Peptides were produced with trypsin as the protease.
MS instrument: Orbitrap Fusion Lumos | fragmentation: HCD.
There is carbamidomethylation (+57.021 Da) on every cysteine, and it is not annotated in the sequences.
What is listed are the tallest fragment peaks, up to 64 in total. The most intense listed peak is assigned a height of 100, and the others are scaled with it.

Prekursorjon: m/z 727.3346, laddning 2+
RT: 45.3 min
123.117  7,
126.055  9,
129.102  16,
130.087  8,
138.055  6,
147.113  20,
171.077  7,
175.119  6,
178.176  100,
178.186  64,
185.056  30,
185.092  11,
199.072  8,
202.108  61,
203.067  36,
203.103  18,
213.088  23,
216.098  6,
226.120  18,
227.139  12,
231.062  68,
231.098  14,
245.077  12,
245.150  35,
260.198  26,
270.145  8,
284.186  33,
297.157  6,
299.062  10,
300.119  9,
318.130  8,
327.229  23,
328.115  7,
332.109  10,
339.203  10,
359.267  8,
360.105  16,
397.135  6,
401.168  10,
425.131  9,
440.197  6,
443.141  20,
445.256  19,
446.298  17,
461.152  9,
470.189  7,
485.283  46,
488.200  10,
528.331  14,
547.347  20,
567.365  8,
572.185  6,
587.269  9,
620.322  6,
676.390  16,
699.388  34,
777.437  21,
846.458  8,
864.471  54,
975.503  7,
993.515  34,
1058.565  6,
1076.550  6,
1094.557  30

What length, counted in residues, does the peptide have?
A total of 13 residues.

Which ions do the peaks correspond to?
129.10 → y1-H2O
130.09 → y1-NH3
147.11 → y1
203.07 → a2
231.06 → b2
260.20 → y2
300.12 → internal TES-H2O
318.13 → internal TES
332.11 → a3
359.27 → y3
360.11 → b3
443.14 → b4-H2O
446.30 → y4
461.15 → b4
547.35 → y5
572.19 → b5-H2O
676.39 → y6
777.44 → y7
846.46 → y8-H2O
864.47 → y8
975.50 → y9-H2O
993.52 → y9
1076.55 → y10-H2O
1094.56 → y10

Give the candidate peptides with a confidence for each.
N[Deamidated]DETESTETSVLK
Estimated confidence: 0.99

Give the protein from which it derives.
Ankyrin-2 (ANK2, Q01484, Homo sapiens), residues 1476 to 1488 (shared; other genes: 2).

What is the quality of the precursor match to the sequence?
Computed m/z 727.3307, giving +5.4 ppm error.

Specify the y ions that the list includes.
y1, y2, y3, y4, y5, y6, y7, y8, y9 and y10.

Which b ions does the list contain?
b2, b3 and b4.